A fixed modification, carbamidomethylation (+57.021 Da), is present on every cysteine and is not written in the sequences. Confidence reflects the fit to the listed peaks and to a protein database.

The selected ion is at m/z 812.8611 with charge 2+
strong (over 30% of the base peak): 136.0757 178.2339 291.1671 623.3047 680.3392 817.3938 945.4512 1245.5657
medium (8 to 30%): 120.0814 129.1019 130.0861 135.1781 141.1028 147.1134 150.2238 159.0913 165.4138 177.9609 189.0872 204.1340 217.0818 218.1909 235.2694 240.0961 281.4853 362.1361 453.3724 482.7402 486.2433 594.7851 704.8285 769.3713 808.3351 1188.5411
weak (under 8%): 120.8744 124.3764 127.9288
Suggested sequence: DTYGGWGAHGGGAFSGK - confident
Formula: C72H97N21O23 | Calculated mass: 1623.7066 Da | Mass error: +0.6 ppm | Explained intensity: 76% | Bonds covered: 10 of 16 | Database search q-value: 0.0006 | Precursor neutral mass: 1623.708 Da | Specificity: one end was not made by the enzyme
Assignments:
* 147.1134 = y1
* 204.1340 = y2
* 291.1671 = y3
* 623.3047 = y7
* 680.3392 = y8
* 817.3938 = y9
* 945.4512 = y11
* 1188.5411 = y13
* 594.7851 = y13 2+
* 1245.5657 = y14
* 704.8285 = y15 2+
* 217.0818 = b2
* 808.3351 = b8
* 129.1019 = y1-H2O
* 130.0861 = y1-NH3
* 362.1361 = b3-H2O
* 189.0872 = a2
* 120.0814 = imm F
* 136.0757 = imm Y
* 159.0913 = imm W

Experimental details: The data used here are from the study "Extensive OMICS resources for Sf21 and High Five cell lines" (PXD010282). Organisms in this study: Spodoptera frugiperda and Trichoplusia ni. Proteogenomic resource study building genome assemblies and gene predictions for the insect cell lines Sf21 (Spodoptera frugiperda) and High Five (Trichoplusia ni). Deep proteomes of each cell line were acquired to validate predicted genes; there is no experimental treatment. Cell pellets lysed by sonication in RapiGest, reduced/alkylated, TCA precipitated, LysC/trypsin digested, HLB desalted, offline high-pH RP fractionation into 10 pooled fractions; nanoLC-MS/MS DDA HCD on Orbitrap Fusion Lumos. The proteins had been digested by trypsin. Charge deconvolution was applied to those fragments whose charge was readable.